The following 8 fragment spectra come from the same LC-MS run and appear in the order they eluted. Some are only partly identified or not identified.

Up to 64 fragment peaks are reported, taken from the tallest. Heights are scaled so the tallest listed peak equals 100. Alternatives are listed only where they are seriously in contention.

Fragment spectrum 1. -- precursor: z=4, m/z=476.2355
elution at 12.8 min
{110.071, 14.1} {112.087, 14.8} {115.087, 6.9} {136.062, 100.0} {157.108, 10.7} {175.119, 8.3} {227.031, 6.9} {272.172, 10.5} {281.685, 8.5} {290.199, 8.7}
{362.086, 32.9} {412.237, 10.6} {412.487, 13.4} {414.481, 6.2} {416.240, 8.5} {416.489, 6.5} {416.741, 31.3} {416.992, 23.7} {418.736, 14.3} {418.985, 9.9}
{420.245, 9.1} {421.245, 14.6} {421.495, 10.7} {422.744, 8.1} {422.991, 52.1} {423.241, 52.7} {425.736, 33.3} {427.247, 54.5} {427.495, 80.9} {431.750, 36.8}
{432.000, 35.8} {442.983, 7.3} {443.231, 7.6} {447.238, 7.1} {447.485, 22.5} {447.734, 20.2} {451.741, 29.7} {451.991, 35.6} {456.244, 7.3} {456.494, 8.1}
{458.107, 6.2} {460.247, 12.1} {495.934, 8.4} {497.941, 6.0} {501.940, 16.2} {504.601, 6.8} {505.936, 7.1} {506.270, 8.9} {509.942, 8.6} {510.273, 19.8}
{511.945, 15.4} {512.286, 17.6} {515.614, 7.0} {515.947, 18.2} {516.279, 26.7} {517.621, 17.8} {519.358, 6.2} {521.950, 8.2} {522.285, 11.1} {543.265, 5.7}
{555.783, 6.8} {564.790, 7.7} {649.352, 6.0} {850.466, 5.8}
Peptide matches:
1. (tmtpro)-TRS(ph)RS(ph)PSHTRPR (0.60)
2. (tmtpro)-T(ph)RSRS(ph)PSHTRPR (0.30)
Protein's organism: Homo sapiens
Precursor neutral mass: 1900.913 Da
Peak annotations (top candidate):
110.071  imm(H)
112.087  imm(R-NH3)
157.108  y1-H2O
175.119  y1
272.172  y2
281.685  b2^2
425.736  y7^2
443.231  b4^2
451.741  parent-H3PO4^4
451.991  parent-H3PO4^4 13C
460.247  y8-H3PO4^2
649.352  y5-NH3
850.466  y7

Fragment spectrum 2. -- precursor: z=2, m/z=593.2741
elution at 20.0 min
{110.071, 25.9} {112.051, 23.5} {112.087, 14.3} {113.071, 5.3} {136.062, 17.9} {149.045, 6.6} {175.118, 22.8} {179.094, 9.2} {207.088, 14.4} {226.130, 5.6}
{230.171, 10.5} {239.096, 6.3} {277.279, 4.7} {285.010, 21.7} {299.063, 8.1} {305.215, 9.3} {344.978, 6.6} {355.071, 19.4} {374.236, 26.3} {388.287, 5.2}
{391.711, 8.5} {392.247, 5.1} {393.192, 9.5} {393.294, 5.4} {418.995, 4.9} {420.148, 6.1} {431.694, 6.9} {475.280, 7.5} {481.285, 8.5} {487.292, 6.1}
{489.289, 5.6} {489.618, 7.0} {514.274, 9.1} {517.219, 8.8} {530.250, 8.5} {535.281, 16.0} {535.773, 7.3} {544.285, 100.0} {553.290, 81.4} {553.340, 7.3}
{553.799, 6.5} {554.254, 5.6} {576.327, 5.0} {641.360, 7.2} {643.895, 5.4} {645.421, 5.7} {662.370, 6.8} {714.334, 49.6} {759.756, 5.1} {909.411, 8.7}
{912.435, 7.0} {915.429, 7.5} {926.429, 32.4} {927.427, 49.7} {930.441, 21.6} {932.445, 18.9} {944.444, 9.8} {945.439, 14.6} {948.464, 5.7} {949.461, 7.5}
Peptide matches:
1. (tmtpro)-S(ph)PSHSMR (0.98)
Modifications: a TMTpro tag on the N-terminus and phosphorylation on S1
Intensity explained: 30%
Backbone bonds with an ion: 4 of 6
Protein's organism: Homo sapiens
Precursor neutral mass: 1184.534 Da
Peak annotations:
110.071  imm(H)
112.087  imm(R-NH3)
175.118  y1
305.215  cleaved tag
391.711  b5-H3PO4^2
393.192  y3
431.694  b5-H2O^2
530.250  y4
544.285  parent-H3PO4^2
714.334  y6

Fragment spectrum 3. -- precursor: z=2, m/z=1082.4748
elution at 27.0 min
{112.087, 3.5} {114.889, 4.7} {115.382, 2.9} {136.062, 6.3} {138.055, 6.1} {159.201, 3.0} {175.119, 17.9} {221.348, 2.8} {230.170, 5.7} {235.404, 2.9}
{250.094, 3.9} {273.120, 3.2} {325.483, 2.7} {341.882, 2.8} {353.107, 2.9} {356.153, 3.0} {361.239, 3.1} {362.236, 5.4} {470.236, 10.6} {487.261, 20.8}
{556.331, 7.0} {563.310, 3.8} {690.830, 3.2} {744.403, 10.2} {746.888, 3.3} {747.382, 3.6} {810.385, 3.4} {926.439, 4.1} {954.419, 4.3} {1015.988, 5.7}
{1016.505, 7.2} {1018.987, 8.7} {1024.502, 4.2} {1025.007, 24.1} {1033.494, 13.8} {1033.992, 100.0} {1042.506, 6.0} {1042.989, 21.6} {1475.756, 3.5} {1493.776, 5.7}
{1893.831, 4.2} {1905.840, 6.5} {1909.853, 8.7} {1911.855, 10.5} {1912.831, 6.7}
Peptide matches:
1. (tmtpro)-GGGSC(cam)SGSAGGGGS(ph)GSLPSQR (0.75)
2. (tmtpro)-GGGSC(cam)SGS(ph)AGGGGSGSLPSQR (0.10)
Protein's organism: Homo sapiens
Precursor neutral mass: 2162.935 Da
Peak annotations (top candidate):
112.087  imm(R-NH3)
175.119  y1
273.120  internal GSAG
362.236  b1
470.236  y4-NH3
487.261  y4
563.310  b4
744.403  y7
954.419  b8

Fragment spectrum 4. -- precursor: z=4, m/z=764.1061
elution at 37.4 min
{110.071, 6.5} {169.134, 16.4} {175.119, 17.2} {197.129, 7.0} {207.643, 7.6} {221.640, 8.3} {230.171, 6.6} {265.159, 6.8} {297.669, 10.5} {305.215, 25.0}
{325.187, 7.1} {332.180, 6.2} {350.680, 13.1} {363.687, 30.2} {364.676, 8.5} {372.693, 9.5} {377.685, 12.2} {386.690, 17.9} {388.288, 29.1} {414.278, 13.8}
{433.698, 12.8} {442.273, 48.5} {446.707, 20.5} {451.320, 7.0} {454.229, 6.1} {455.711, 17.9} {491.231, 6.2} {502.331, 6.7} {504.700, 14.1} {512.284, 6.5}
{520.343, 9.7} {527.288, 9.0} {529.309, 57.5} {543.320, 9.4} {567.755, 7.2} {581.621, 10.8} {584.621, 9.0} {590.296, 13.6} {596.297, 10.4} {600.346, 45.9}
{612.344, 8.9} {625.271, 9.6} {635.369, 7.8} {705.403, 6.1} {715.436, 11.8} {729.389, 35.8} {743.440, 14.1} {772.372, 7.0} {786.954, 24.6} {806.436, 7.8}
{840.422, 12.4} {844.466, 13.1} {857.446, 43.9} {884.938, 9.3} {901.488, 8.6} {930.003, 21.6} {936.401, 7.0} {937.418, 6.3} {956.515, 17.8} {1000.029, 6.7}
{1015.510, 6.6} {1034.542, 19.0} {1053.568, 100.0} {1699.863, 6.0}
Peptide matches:
1. (tmtpro)-HTS(ph)C(cam)SS(ph)AGNDSK(tmtpro)PVQEAPSVAR (0.60)
2. (tmtpro)-HTS(ph)C(cam)S(ph)SAGNDSK(tmtpro)PVQEAPSVAR (0.25)
3. (tmtpro)-HTSC(cam)S(ph)S(ph)AGNDSK(tmtpro)PVQEAPSVAR (0.10)
Protein's organism: Homo sapiens
Precursor neutral mass: 3052.395 Da
Peak annotations (top candidate):
110.071  imm(H)
169.134  internal PV-CO
175.119  y1
197.129  internal PV
221.640  b1^2
265.159  y5^2
305.215  cleaved tag
325.187  internal PVQ
386.690  b4-H3PO4^2
414.278  a1
442.273  b1
454.229  internal PVQE
502.331  internal SK(tmtpro)-H2O
512.284  y5-NH3
520.343  internal SK(tmtpro)
527.288  y10^2
529.309  y5
543.320  b2
600.346  y6
612.344  b3-H3PO4
635.369  internal DSK(tmtpro)
729.389  y7
743.440  y11^2
772.372  b4-H3PO4
786.954  y12^2
840.422  y8-NH3
844.466  y13^2
857.446  y8
901.488  y14^2
930.003  y15^2
956.515  y9
1000.029  y17-H3PO4^2
1053.568  y10

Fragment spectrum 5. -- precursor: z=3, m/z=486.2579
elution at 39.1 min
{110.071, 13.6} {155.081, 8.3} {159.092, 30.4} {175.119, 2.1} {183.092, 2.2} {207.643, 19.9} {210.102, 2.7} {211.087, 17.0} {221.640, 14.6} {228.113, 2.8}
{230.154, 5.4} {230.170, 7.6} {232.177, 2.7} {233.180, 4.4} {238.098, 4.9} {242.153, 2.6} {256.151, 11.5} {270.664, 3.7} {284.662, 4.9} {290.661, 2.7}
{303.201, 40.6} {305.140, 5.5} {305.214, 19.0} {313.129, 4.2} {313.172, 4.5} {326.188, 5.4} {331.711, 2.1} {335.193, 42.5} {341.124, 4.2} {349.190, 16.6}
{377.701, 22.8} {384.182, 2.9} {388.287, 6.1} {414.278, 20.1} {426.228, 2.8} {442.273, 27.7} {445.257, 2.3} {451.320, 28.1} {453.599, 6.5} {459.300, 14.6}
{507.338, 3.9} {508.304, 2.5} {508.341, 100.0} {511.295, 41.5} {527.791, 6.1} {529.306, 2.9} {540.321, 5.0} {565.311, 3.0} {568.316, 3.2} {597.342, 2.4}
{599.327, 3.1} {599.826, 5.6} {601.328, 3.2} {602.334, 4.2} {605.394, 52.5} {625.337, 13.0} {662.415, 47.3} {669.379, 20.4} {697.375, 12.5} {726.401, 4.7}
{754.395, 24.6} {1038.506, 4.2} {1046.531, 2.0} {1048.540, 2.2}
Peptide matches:
1. (tmtpro)-HS(ph)WGPGK(tmtpro) (0.99)
Modifications: a TMTpro tag on the N-terminus, phosphorylation on S2 and a TMTpro tag on K7
Intensity explained: 68%
Backbone bonds with an ion: 6 of 6
Protein's organism: Homo sapiens
Precursor neutral mass: 1455.752 Da
Peak annotations:
110.071  imm(H)
155.081  internal GP
159.092  imm(W)
221.640  b1^2
256.151  b2-H3PO4^2
303.201  y3^2
305.140  b2^2
305.214  cleaved tag
331.711  y4^2
349.190  b3-H3PO4^2
377.701  b4-H3PO4^2
414.278  a1
426.228  b5-H3PO4^2
442.273  b1
451.320  y1
453.599  parent-H3PO4^3
508.341  y2
511.295  b2-H3PO4
605.394  y3
662.415  y4
697.375  b3-H3PO4
754.395  b4-H3PO4

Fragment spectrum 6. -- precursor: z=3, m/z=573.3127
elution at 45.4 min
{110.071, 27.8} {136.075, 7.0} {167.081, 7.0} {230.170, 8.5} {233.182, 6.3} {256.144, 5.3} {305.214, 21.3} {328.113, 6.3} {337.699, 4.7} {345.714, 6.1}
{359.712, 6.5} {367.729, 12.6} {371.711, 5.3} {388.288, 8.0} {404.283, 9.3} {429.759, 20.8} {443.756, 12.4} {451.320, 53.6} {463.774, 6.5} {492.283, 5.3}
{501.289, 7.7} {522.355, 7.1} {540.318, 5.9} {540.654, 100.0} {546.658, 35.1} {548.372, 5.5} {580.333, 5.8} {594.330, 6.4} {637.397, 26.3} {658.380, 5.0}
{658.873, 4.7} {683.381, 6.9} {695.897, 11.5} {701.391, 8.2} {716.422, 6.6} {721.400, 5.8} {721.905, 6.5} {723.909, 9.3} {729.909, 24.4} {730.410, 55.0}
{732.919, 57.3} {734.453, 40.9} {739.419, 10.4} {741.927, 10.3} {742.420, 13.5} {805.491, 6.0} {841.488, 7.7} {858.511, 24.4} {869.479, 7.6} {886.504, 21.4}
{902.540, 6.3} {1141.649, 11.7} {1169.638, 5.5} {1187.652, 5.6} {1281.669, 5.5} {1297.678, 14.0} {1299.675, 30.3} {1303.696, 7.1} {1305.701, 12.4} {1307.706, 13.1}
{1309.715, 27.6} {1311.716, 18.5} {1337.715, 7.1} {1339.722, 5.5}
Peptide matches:
1. (tmtpro)-SRTS(ph)PAPWK(tmtpro) (0.65)
2. (tmtpro)-S(ph)RTSPAPWK(tmtpro) (0.25)
3. (tmtpro)-SRT(ph)SPAPWK(tmtpro) (0.10)
Protein's organism: Homo sapiens
Precursor neutral mass: 1716.916 Da
Peak annotations (top candidate):
305.214  cleaved tag
359.712  b4-H3PO4^2
367.729  y3^2
443.756  b6-H3PO4^2
451.320  y1
492.283  b7-H3PO4^2
540.654  parent-H3PO4^3
637.397  y2
734.453  y3
805.491  y4
886.504  b6-H3PO4
902.540  y5
1169.638  b8-H3PO4

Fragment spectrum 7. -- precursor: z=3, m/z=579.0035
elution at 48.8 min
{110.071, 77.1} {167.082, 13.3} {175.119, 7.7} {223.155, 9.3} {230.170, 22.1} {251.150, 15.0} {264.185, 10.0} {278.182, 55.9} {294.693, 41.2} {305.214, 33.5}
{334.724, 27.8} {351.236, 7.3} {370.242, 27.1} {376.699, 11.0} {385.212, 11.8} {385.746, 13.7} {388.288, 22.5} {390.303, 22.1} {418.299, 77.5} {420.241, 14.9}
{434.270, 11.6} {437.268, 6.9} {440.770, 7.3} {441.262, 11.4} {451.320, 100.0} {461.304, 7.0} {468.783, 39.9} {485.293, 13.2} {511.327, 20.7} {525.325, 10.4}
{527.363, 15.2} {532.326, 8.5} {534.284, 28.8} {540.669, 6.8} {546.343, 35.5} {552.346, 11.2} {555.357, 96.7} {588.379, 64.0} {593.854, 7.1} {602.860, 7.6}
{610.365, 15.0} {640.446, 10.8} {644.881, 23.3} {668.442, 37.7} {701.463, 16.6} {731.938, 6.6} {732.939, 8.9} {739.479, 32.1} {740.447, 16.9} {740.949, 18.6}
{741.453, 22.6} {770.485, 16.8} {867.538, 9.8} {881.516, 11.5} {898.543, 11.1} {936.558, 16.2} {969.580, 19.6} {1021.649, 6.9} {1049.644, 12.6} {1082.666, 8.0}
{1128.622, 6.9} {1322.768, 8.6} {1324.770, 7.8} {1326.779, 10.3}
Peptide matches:
1. (tmtpro)-IHLAQS(ph)LHK(tmtpro) (0.99)
Modifications: a TMTpro tag on the N-terminus, phosphorylation on S6 and a TMTpro tag on K9
Intensity explained: 75%
Backbone bonds with an ion: 8 of 8
Protein's organism: Homo sapiens
Precursor neutral mass: 1733.989 Da
Peak annotations:
110.071  imm(H)
223.155  internal HL-CO
251.150  internal HL
278.182  b2^2
294.693  y2^2
305.214  cleaved tag
334.724  b3^2
351.236  y3^2
370.242  b4^2
385.746  y4-H3PO4^2
390.303  a1
418.299  b1
434.270  b5^2
451.320  y1
468.783  b6-H3PO4^2
485.293  y6-H3PO4^2
525.325  b7-H3PO4^2
527.363  a2
534.284  y6^2
546.343  parent-H3PO4^3
555.357  b2
588.379  y2
593.854  b8-H3PO4^2
610.365  y8-H3PO4^2
640.446  a3
668.442  b3
701.463  y3
739.479  b4
770.485  y4-H3PO4
867.538  b5
898.543  y5-H3PO4
936.558  b6-H3PO4
969.580  y6-H3PO4
1049.644  b7-H3PO4
1082.666  y7-H3PO4

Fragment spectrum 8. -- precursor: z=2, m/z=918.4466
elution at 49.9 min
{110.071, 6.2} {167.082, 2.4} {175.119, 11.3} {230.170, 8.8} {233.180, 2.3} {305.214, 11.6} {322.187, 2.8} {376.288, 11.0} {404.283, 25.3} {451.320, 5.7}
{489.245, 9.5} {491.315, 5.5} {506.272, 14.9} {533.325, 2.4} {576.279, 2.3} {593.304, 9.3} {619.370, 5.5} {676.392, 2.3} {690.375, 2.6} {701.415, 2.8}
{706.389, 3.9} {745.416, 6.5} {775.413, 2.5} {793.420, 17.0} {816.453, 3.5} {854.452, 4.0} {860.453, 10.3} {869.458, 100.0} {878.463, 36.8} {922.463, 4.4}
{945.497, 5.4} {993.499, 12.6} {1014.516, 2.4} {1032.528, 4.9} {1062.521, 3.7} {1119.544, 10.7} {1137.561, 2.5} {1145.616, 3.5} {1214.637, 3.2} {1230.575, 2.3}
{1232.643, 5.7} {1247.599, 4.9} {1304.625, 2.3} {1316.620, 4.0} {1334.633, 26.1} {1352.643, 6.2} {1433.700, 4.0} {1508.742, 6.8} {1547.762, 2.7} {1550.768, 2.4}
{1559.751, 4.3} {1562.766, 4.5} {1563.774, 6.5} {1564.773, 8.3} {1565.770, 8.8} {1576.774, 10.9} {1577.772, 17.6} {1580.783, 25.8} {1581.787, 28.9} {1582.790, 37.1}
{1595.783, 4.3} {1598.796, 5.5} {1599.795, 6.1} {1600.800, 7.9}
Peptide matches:
1. (tmtpro)-VSQGS(ph)AESLSPSFR (0.99)
Modifications: a TMTpro tag on the N-terminus and phosphorylation on S5
Intensity explained: 52%
Backbone bonds with an ion: 12 of 13
Protein's organism: Homo sapiens
Precursor neutral mass: 1834.879 Da
Peak annotations:
175.119  y1
305.214  cleaved tag
322.187  y2
376.288  a1
404.283  b1
489.245  y4-NH3
491.315  b2
506.272  y4
576.279  y5-NH3
593.304  y5
619.370  b3
676.392  b4
706.389  y6
745.416  b5-H3PO4
775.413  y7-H2O
793.420  y7
816.453  b6-H3PO4
869.458  parent-H3PO4^2
922.463  y8
945.497  b7-H3PO4
993.499  y9
1032.528  b8-H3PO4
1062.521  y10-H3PO4
1119.544  y11-H3PO4
1145.616  b9-H3PO4
1232.643  b10-H3PO4
1247.599  y12-H3PO4
1334.633  y13-H3PO4

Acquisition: Sample organism: Homo sapiens. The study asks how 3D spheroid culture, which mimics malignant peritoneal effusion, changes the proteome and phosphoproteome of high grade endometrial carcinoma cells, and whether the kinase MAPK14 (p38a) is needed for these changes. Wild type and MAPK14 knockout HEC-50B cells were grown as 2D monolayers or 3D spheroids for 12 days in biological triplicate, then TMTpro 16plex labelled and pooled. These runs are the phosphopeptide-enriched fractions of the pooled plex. Recorded for this sample: strain: HEC-50B; material: cells; time: 12 days culture; extract: phosphopeptides (Fe-NTA enrichment); mixed conditions: wild type and MAPK14 knockout, 2D monolayer and 3D spheroid; fraction: 1. Peptides were generated by digestion with trypsin. Mass spectrometer: Orbitrap Exploris 480. Fragmentation method: HCD.